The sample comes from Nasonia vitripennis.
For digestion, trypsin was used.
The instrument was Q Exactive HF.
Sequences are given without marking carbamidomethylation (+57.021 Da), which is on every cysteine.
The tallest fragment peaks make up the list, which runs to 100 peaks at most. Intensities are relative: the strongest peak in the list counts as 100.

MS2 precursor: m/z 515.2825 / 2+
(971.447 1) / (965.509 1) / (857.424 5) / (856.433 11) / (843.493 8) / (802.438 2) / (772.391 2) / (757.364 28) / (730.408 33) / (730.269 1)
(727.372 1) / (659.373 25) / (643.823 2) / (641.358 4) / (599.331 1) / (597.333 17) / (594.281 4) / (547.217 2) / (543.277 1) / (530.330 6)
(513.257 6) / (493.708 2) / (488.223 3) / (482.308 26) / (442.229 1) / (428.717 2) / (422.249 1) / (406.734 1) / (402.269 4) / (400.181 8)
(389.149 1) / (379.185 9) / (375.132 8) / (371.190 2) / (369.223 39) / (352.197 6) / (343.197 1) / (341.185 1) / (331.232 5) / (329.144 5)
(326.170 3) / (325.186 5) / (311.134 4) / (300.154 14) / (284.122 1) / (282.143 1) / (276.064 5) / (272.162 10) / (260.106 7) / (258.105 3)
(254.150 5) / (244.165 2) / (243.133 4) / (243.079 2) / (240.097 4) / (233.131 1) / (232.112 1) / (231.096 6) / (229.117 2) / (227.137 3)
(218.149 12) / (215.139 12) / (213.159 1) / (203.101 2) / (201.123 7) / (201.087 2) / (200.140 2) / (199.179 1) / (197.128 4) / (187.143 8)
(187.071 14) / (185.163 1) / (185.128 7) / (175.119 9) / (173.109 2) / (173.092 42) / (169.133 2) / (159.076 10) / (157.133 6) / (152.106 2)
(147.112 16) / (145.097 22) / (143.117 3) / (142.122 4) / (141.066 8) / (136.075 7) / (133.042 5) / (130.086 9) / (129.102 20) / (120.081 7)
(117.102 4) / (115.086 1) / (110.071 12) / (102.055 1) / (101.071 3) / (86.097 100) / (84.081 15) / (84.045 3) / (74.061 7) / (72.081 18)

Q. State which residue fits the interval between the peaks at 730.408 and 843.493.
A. They sit 113.085 apart, and that matches leucine or isoleucine (L/I) (residue mass 113.084).

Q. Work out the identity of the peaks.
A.
147.11 → y1
218.15 → y2
331.23 → y3
402.27 → y4
530.33 → y5
659.37 → y6
730.41 → y7
843.49 → y8
422.25 → y8²⁺
187.07 → b2
300.15 → b3
371.19 → b4
129.10 → y1-H2O
130.09 → y1-NH3
200.14 → y2-H2O
201.12 → y2-NH3
641.36 → y6-H2O
282.14 → b3-H2O
159.08 → a2
272.16 → a3
343.20 → a4
311.13 → int. AEQ-H2O
329.14 → int. AEQ
400.18 → int. AEQA
442.23 → int. LAEQ
84.05 → immonium E-H2O
84.08 → immonium K-NH3
86.10 → immonium L/I
101.07 → immonium Q
102.06 → immonium E

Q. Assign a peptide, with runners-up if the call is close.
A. ADLAEQAIAK
Assignment confidence: confident, 99%
Other contenders: none close
Probably co-isolated: TAVCDIPPR (2+), giving b2 173.09, y1 175.12, y3 369.22, y4 482.31, b5 547.22, y5 597.33, y6 757.36, y7 856.43